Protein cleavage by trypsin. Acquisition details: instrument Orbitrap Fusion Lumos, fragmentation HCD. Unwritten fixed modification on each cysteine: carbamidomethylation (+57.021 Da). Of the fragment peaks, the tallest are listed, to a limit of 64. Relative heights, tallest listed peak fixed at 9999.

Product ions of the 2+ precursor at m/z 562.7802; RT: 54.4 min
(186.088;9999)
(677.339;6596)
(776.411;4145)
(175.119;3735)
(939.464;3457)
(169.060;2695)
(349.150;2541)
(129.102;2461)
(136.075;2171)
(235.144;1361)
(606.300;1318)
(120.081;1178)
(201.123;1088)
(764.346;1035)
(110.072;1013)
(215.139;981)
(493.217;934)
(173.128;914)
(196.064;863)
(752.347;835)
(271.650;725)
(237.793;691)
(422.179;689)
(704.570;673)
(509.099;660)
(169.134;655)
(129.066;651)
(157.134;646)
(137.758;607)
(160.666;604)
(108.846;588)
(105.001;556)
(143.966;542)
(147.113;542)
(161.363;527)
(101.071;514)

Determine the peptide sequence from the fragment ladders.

The precursor sits at m/z 562.7802 with charge 2+, so the neutral mass is 1123.546 Da.

y ions in order from the C-terminus, measured from water plus a proton (19.018):
y1 175.119: +156.101 = R
y3 422.179: +247.060 = a gap, perhaps C(+57.02) + S
y4 493.217: +71.038 = A
y5 606.300: +113.083 = L/I
y6 677.339: +71.039 = A
y7 776.411: +99.072 = V
y8 939.464: +163.053 = Y
Delta mass, final y ion to intact peptide (MH+): 185.09 = a gap, perhaps A + N, or G + Q

b ions, from the N-terminus, starting at a proton (1.007):
b2 186.088: +185.081 = a gap, perhaps A + N, or G + Q
b3 349.150: +163.062 = Y

Combined: {185.081}YVALA{247.060}R. These steps give only the mass of each gap. Any L could be I.

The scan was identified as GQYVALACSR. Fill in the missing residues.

GQ weighs 185.080, for the gap of 185.081.
C[Carbamidomethyl]S weighs 247.063, for the gap of 247.060.
Its calculated mass is 1123.544 Da, and the precursor gives 1123.546.

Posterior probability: 99%
Peak assignments: 175.12 -> y1; 422.18 -> y3; 493.22 -> y4; 606.30 -> y5; 677.34 -> y6; 776.41 -> y7; 939.46 -> y8; 186.09 -> b2; 349.15 -> b3; 169.06 -> b2-NH3; 101.07 -> Q immonium; 136.08 -> Y immonium